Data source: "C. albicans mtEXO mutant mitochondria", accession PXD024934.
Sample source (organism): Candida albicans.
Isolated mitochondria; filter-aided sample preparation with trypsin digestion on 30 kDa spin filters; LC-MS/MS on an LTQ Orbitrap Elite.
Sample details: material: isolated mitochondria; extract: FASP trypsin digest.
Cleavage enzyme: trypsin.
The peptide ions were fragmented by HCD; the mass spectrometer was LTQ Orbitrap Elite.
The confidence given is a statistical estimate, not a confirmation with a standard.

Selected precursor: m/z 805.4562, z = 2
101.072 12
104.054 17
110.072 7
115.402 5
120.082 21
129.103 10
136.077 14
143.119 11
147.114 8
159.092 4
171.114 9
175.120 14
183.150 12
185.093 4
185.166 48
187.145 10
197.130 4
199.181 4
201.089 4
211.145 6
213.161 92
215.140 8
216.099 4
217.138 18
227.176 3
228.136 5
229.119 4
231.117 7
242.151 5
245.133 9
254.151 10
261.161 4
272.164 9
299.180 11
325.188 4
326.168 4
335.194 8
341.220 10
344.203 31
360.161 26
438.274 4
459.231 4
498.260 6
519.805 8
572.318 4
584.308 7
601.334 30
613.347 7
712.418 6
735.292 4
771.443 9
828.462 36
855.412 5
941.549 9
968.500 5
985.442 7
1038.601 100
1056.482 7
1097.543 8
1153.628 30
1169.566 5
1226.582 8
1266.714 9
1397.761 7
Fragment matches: immonium M at 104.054, y(1) at 175.120, internal PI-CO at 183.150, internal PS at 185.093, a(2) at 185.166, internal PI at 211.145, b(2) at 213.161, internal MI-CO at 217.138, internal IGG at 228.136, internal ID at 229.119, internal VM at 231.117, internal MI at 245.133, internal PIGG at 325.188, internal IGGI at 341.220, b(3) at 344.203, internal MID at 360.161, internal PIGGI at 438.274, internal VMID at 459.231, y(10)²⁺ at 519.805, b(5) at 572.318, y(5)-NH3 at 584.308, y(5) at 601.334, y(7) at 771.443, y(8) at 828.462, y(9) at 941.549, y(10) at 1038.601, y(11) at 1153.628, y(12) at 1266.714, y(13) at 1397.761
Candidate: IVMIDPIGGIPSIER
Certainty: near certain
Modified residues: none | Error: +4.3 ppm | Explained intensity: 69% | Backbone bonds with an ion: 9 of 14 | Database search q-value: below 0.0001 | Source protein: Amino-acid acetyltransferase, mitochondrial (ARG2, Q59MB6) | Position in protein: 264-278 | Protein's organism: Candida albicans | Measured neutral mass: 1608.898 Da
Likely co-fragmented peptide: GLTLEEIDELYSTK, charge 2, m/z 805.92; its peaks: y(1) at 147.114, b(2) at 171.114, b(3) at 272.164, y(3) at 335.194, y(4) at 498.260, y(7) at 855.412, y(8) at 968.500, y(9) at 1097.543, y(10) at 1226.582